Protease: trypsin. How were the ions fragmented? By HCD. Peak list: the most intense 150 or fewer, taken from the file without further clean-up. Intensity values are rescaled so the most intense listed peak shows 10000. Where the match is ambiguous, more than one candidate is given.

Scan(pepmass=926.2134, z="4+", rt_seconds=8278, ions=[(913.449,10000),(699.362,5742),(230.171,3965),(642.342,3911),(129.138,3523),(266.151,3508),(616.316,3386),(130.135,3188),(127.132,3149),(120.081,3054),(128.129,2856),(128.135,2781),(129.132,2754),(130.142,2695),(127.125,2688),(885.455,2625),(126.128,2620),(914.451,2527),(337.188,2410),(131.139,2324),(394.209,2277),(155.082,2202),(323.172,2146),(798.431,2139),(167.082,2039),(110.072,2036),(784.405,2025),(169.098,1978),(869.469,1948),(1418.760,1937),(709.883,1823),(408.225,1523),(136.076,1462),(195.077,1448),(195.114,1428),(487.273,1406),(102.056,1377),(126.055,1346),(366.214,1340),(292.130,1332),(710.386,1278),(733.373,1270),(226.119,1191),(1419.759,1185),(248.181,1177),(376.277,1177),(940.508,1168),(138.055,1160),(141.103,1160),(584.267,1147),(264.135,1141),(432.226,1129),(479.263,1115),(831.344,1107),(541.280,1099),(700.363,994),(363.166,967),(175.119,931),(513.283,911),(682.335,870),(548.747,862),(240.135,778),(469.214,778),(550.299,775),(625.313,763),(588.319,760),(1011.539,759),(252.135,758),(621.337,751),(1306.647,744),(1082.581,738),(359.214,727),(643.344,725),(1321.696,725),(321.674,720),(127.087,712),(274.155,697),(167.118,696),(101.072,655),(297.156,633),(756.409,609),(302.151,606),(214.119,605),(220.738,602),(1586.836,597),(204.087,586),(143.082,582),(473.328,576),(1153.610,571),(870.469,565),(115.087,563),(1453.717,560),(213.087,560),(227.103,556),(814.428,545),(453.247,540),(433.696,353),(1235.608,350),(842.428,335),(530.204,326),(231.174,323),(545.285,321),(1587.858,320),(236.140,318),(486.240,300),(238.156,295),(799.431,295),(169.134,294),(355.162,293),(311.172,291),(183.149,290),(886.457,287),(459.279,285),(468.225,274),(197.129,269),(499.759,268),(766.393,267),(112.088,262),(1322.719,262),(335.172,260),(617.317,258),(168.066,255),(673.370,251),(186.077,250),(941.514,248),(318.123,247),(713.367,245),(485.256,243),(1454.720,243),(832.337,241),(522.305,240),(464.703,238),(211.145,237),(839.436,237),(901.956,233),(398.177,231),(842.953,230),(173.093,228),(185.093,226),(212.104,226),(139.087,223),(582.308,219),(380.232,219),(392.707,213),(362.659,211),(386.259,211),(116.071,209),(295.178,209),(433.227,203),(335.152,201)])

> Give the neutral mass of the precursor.
The expression (m/z − 1.00728) × 4 evaluates to 3700.824 Da.

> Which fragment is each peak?
913.449 = b6; 699.362 = y6; 230.171 = whole tag; 642.342 = y5; 129.138 = reporter; 266.151 = internal-PPA; 616.316 = b3; 130.135 = reporter; 127.132 = reporter; 120.081 = Imm-F; 128.129 = reporter; 128.135 = reporter; 129.132 = reporter; 130.142 = reporter; 127.125 = reporter; 885.455 = a6; 126.128 = reporter; 914.451 = b6 13C; 337.188 = internal-APPA; 131.139 = reporter; 394.209 = internal-PPAGA; 155.082 = internal-PG; 323.172 = internal-PPAG; 798.431 = y7; 784.405 = b5; 169.098 = internal-PA; 869.469 = y8; 1418.760 = y15; 709.883 = y15^2+; 408.225 = internal-PPAAA; 195.114 = internal-PP; 487.273 = b2; 102.056 = Imm-E; 710.386 = y15^2+ 13C; 226.119 = internal-PAG; 1419.759 = y15 13C; 940.508 = y9; 141.103 = internal-PA-28; 479.263 = internal-PPAAAA; 541.280 = internal-PPAGAF; 700.363 = y6 13C; 175.119 = y1; 682.335 = y6-17; 240.135 = internal-PAA; 625.313 = y5-17; 588.319 = a3; 1011.539 = y10; 252.135 = internal-GPP; 1306.647 = b11; 1082.581 = y11; 359.214 = b1; 643.344 = y5 13C; 1321.696 = y14; 321.674 = y5^2+; 127.087 = internal-PG-28; 167.118 = internal-PP-28; 101.072 = Imm-Q; 297.156 = internal-PAGA; 756.409 = a5; 302.151 = internal-FPG; 214.119 = internal-AAA; 143.082 = internal-AA; 1153.610 = y12; 870.469 = y8 13C; 115.087 = internal-AA-28; 1453.717 = b12; 227.103 = internal-EP; 453.247 = internal-PAAAAA; 1235.608 = b10; 530.204 = internal-PS[+79.9663]PPA; 231.174 = whole tag 13C; 545.285 = y4; 799.431 = y7 13C; 355.162 = internal-QEP; 311.172 = internal-PAAA; 183.149 = internal-PL-28; 886.457 = a6 13C; 459.279 = a2; 468.225 = internal-PPLC[+57.0215]; 766.393 = b5-18; 112.088 = Imm-R-17; 617.317 = b3 13C; 941.514 = y9 13C; 318.123 = y2-17; 713.367 = b4; 1454.720 = b12 13C; 211.145 = internal-PL; 335.152 = y2

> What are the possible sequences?
[+229.1629]-EQEPAEPPAGAFPGFPS[+79.9663]PPAPPAAAAAAVGPPLC[+57.0215]R
Confidence: confident
Next best: none close

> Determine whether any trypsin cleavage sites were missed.
None present.

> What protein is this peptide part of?
Glutamate receptor ionotropic, NMDA 2D (Grin2d, Q03391), residues 1008 to 1042.

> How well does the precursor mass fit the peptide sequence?
Error +7.9 ppm vs. calculated m/z 926.2061.

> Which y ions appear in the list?
y1, y2, y4, y5, y6, y7, y8, y9, y10, y11, y12, y14 and y15.